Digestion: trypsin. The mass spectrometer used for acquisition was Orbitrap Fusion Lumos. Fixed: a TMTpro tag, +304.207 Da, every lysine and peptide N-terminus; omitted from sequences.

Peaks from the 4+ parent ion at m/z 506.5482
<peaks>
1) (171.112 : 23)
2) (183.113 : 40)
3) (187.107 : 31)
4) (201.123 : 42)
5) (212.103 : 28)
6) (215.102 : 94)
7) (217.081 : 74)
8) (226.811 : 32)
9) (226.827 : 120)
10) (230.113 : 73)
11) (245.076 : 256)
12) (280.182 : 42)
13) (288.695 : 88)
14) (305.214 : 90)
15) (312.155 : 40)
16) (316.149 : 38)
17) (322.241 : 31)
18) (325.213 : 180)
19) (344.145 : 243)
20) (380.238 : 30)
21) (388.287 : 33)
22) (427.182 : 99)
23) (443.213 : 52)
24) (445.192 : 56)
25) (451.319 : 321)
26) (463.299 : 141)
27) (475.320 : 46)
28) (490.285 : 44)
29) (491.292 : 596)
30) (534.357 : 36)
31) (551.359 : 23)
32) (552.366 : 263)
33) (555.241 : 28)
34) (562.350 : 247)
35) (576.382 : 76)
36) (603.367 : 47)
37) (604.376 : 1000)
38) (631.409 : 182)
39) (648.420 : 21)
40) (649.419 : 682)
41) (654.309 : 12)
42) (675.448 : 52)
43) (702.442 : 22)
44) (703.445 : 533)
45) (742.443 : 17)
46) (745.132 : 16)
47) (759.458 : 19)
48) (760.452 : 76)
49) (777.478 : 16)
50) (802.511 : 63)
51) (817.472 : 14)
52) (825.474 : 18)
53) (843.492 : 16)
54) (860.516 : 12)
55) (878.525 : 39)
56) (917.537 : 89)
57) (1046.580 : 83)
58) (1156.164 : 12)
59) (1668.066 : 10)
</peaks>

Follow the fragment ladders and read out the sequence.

Precursor neutral mass is 2022.164 Da (m/z 506.5482, charge state 4+).

y ladder from the C-terminus, baseline water + proton = 19.018:
y1 451.319: +432.301 = K(+304.21)
y2 552.366: +101.047 = T
y3 649.419: +97.053 = P
y4 777.478: +128.059 = Q
y5 878.525: +101.047 = T
Delta (MH+ - last y): 1144.65 = residues not identified by this step

Start at 1.007 (a proton) and follow the b series from the N-terminus:
b1 491.292: +490.285 = W with the terminal +304.21
b2 604.376: +113.084 = L/I
b3 703.445: +99.069 = V
b4 802.511: +99.066 = V
b5 917.537: +115.026 = D
b6 1046.580: +129.043 = E

Given the precursor mass, the b ion at 1046.580 and the y ion at 878.525 break bonds that are 99.07 apart: V

The peptide matched here is WLVVDEVTQPTK; its mass is calculated as 2022.165 Da. The ladders do not distinguish L from I.

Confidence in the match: 99%
Fragment annotation: 183.113 int(VT-H2O); 187.107 int(VD-CO); 201.123 int(VT); 212.103 int(TQ-H2O); 215.102 int(VD); 217.081 int(DE-CO); 230.113 int(TQ); 245.076 int(DE); 305.214 tag ion; 325.213 y3^2+; 344.145 int(VDE); 380.238 y4-H2O^2+; 443.213 int(VVDE); 445.192 int(DEVT); 451.319 y1; 463.299 a1; 491.292 b1; 534.357 y2-H2O; 552.366 y2; 576.382 a2; 604.376 b2; 631.409 y3-H2O; 649.419 y3; 675.448 a3; 703.445 b3; 760.452 y4-NH3; 777.478 y4; 802.511 b4; 860.516 y5-H2O; 878.525 y5; 917.537 b5; 1046.580 b6